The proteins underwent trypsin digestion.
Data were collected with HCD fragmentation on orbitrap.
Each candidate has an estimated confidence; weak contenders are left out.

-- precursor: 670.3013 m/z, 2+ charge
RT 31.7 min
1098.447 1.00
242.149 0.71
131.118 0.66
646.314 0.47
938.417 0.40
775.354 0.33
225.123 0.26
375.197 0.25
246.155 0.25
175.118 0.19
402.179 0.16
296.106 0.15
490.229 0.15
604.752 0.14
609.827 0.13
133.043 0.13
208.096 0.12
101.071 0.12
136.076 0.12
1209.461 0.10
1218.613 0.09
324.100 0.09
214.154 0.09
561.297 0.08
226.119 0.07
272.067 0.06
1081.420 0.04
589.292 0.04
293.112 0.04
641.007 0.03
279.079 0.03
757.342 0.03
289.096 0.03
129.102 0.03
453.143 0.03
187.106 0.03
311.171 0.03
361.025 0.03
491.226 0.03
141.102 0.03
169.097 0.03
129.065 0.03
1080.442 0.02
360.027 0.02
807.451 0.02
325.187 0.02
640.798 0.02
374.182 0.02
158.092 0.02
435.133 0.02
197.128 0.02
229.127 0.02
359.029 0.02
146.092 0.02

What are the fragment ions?
y1: 175.118
y2: 246.155
y3: 375.197
y4: 490.229
y5: 589.292
y6: 646.314
y7: 775.354
y8: 938.417
y9: 1098.447
b2: 242.149
b3: 402.179
y1-NH3: 158.092
y2-NH3: 229.127
y7-H2O: 757.342
y9-H2O: 1080.442
y9-NH3: 1081.420
y10-H2O²⁺: 604.752
b2-NH3: 225.123
a2: 214.154
a3: 374.182
internal-QC[Carbamidomethyl]: 289.096
internal-YE: 293.112
internal-C[Carbamidomethyl]Y-CO: 296.106
internal-C[Carbamidomethyl]Y: 324.100
internal-C[Carbamidomethyl]YE-H2O: 435.133
internal-C[Carbamidomethyl]YE: 453.143
immonium Q: 101.071
immonium C(cam): 133.043
immonium Y: 136.076

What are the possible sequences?
LQC[Carbamidomethyl]YEGVDEAR (confidence 0.99)

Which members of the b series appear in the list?
b2 and b3.